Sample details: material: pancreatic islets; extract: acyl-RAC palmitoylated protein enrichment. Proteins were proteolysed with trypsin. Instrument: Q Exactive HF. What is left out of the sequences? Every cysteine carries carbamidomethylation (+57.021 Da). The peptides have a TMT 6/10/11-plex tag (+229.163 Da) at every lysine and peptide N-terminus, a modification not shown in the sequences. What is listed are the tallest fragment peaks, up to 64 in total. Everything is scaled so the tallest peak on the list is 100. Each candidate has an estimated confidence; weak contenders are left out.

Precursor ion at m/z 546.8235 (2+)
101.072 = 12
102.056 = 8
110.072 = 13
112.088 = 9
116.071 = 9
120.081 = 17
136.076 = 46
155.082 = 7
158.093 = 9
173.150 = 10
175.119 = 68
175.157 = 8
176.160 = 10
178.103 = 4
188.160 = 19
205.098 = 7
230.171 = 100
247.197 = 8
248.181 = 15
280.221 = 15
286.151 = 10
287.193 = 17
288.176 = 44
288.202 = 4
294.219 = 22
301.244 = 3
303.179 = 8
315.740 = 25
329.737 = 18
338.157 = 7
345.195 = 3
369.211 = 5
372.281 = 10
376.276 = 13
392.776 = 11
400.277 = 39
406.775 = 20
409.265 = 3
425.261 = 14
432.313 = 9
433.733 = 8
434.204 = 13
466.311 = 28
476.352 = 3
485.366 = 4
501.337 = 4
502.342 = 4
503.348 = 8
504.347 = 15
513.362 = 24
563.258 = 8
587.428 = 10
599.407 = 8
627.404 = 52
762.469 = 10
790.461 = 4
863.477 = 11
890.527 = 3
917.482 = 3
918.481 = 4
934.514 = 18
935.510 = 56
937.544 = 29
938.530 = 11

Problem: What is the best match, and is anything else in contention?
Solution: GIINYQR (confidence 0.99)

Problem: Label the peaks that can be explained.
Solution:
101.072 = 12 [imm(Q)]
102.056 = 8 [unknown]
110.072 = 13 [unknown]
112.088 = 9 [imm(R-NH3)]
116.071 = 9 [unknown]
120.081 = 17 [unknown]
136.076 = 46 [imm(Y)]
155.082 = 7 [unknown]
158.093 = 9 [y1-NH3]
173.150 = 10 [unknown]
175.119 = 68 [y1]
175.157 = 8 [unknown]
176.160 = 10 [unknown]
178.103 = 4 [unknown]
188.160 = 19 [unknown]
205.098 = 7 [unknown]
230.171 = 100 [tag ion]
247.197 = 8 [unknown]
248.181 = 15 [unknown]
280.221 = 15 [unknown]
286.151 = 10 [y2-NH3]
287.193 = 17 [b1]
288.176 = 44 [unknown]
288.202 = 4 [unknown]
294.219 = 22 [unknown]
301.244 = 3 [unknown]
303.179 = 8 [y2]
315.740 = 25 [unknown]
329.737 = 18 [unknown]
338.157 = 7 [unknown]
345.195 = 3 [unknown]
369.211 = 5 [unknown]
372.281 = 10 [a2]
376.276 = 13 [unknown]
392.776 = 11 [unknown]
400.277 = 39 [b2]
406.775 = 20 [unknown]
409.265 = 3 [unknown]
425.261 = 14 [unknown]
432.313 = 9 [unknown]
433.733 = 8 [unknown]
434.204 = 13 [unknown]
466.311 = 28 [unknown]
476.352 = 3 [unknown]
485.366 = 4 [a3]
501.337 = 4 [unknown]
502.342 = 4 [unknown]
503.348 = 8 [unknown]
504.347 = 15 [unknown]
513.362 = 24 [b3]
563.258 = 8 [y4-NH3]
587.428 = 10 [unknown]
599.407 = 8 [a4]
627.404 = 52 [b4]
762.469 = 10 [a5]
790.461 = 4 [b5]
863.477 = 11 [unknown]
890.527 = 3 [unknown]
917.482 = 3 [unknown]
918.481 = 4 [unknown]
934.514 = 18 [unknown]
935.510 = 56 [unknown]
937.544 = 29 [unknown]
938.530 = 11 [unknown]

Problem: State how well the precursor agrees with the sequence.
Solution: The m/z calculates to 546.8218, so the error is +3.1 ppm.

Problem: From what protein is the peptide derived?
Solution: Keratin, type II cytoskeletal 1 (KRT1, P04264, Homo sapiens), residues 23 to 29.

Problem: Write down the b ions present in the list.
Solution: b1, b2, b3, b4 and b5.

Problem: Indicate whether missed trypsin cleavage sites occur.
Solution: Zero missed sites.